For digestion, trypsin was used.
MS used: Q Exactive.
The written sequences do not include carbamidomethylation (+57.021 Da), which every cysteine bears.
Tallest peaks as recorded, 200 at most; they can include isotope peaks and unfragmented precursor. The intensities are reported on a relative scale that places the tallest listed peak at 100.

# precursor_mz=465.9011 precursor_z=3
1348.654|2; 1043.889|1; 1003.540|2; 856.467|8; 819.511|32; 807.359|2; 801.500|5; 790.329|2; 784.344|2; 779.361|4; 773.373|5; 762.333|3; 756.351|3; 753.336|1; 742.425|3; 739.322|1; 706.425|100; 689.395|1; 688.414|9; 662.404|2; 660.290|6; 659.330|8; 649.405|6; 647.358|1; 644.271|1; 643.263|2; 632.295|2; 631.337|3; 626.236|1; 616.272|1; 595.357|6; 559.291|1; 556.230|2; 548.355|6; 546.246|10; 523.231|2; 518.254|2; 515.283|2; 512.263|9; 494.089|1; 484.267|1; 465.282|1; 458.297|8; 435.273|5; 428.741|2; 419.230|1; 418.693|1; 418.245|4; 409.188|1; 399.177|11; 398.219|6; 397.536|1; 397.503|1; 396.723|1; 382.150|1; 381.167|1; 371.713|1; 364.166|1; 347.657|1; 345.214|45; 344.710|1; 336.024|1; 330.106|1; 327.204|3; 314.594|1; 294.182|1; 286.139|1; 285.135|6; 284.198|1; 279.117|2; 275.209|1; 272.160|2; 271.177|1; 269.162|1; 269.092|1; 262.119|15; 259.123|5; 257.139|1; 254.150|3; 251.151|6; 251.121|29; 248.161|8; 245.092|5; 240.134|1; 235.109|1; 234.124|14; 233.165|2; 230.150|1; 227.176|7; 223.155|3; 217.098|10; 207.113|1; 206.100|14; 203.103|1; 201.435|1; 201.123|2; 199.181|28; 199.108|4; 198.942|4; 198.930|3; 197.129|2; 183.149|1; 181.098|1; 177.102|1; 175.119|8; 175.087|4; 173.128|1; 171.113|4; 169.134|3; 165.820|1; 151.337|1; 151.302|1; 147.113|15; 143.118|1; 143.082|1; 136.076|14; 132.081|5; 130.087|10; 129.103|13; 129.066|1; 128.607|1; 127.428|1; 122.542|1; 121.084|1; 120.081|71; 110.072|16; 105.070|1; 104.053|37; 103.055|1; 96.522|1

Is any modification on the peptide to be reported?
No reportable modification.

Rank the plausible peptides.
1) MFNFNFHIPTK | 99%

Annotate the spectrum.
imm M 104.053 | imm H 110.072 | imm F 120.081 | imm F isotope 121.084 | y1-H2O 129.103 | y1-NH3 130.087 | y1 147.113 | y2-H2O 230.150 | y2 248.161 | a2 251.121 | b2 279.117 | y3-H2O 327.204 | y3 345.214 | y6++ 371.713 | int FHI 398.219 | int NFH 399.177 | int FNF 409.188 | y7++ 428.741 | y4 458.297 | int NFHI 512.263 | int FNFN 523.231 | int FNFH 546.246 | y9++ 559.291 | y5 595.357 | y6 742.425 | y7 856.467 | y8 1003.540
Likely also present: ILGTIFLR/2 at m/z 466.80, with y1 175.119 | b2 227.176 | b3 284.198 | y3 435.273 | y4 548.355 | y5 649.405 | y6 706.425 | y7 819.511